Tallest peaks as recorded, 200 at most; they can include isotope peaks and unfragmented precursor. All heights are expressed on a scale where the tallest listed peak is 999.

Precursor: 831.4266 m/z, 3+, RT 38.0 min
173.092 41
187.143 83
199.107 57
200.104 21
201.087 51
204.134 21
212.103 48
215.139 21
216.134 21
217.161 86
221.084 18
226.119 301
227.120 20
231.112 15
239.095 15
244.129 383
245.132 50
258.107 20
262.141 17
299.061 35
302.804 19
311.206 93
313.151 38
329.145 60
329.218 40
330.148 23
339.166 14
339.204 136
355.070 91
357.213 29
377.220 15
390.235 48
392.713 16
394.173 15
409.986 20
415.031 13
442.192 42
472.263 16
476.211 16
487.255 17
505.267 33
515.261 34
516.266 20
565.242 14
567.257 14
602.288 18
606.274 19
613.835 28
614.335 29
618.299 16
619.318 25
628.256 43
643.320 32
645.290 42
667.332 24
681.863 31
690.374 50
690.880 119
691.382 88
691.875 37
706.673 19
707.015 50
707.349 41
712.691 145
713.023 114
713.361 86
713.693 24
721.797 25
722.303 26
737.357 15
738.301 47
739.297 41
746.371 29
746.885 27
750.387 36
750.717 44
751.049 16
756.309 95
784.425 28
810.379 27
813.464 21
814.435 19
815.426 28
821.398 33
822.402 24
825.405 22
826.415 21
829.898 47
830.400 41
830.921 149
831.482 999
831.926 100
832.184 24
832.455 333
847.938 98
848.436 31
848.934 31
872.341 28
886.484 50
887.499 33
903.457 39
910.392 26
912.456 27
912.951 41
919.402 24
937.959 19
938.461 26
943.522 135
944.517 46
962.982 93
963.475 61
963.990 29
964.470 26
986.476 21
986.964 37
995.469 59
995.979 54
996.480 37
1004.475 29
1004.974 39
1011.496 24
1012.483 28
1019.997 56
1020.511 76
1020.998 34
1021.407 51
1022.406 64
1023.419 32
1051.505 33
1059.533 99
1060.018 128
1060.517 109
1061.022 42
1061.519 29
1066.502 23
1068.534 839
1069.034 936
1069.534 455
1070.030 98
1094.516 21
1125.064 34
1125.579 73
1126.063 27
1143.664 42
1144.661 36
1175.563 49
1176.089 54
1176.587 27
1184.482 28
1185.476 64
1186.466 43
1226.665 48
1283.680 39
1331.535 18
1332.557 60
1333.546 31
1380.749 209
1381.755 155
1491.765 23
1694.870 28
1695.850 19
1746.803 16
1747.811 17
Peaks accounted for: 173.092 (int(AT)); 187.143 (int(TL-CO)); 212.103 (int(PN)); 215.139 (int(TL)); 216.134 (a3); 226.119 (b3-H2O); 227.120 (b3-H2O 13C); 244.129 (b3); 245.132 (b3 13C); 258.107 (int(EQ)); 262.141 (y2); 313.151 (int(PNT)); 329.218 (a4); 339.166 (int(PGPS)); 339.204 (b4-H2O); 357.213 (b4); 390.235 (y3); 442.192 (int(PNTE)); 472.263 (y9++); 487.255 (y4-H2O); 505.267 (y4); 613.835 (y12++); 614.335 (y12++ 13C); 628.256 (int(PNTEGE)); 681.863 (y14-H2O++); 690.374 (y6); 690.880 (y14++); 691.382 (y14++ 13C); 750.387 (y22+++); 750.717 (y22+++ 13C); 751.049 (y22+++ 13C2); 847.938 (y17++); 848.436 (y17++ 13C); 848.934 (y17++ 13C2); 886.484 (y8); 903.457 (y18-H2O++); 912.456 (y18++); 912.951 (y18++ 13C); 943.522 (y9); 962.982 (y19++); 963.475 (y19++ 13C); 1011.496 (y20-NH3++); 1019.997 (y20++); 1059.533 (y21-H2O++); 1060.018 (y21-NH3++); 1060.517 (y21-NH3++ 13C); 1061.022 (y21-NH3++ 13C2); 1061.519 (y21-NH3++ 13C3); 1068.534 (y21++); 1069.034 (y21++ 13C); 1069.534 (y21++ 13C2); 1070.030 (y21++ 13C3); 1094.516 (b11-H2O); 1125.064 (y22++); 1226.665 (y12); 1283.680 (y13); 1380.749 (y14); 1381.755 (y14 13C); 1491.765 (y15-NH3); 1694.870 (y17)
Best match: AATLPNTEGEQPGPSVGPVGKDKDK
Probability correct: 0.99
Competing matches: n/a
Modified residues: none
Calculated mass: 2491.2554 Da
Mass error: +1.0 ppm
Bond coverage: 15 of 24
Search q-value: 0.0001
Neutral mass: 2491.258 Da

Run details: This sample is of Mus musculus origin. Recorded for this sample: strain: NRAS-mutated mouse melanoma cells; material: cultured melanoma cells; medium: HAM F-12 with 10% fetal bovine serum; extract: anti-ARAF immunoprecipitation, on-bead tryptic digest. Digested with trypsin. Spectra were acquired by HCD fragmentation; the instrument was Q Exactive HF-X.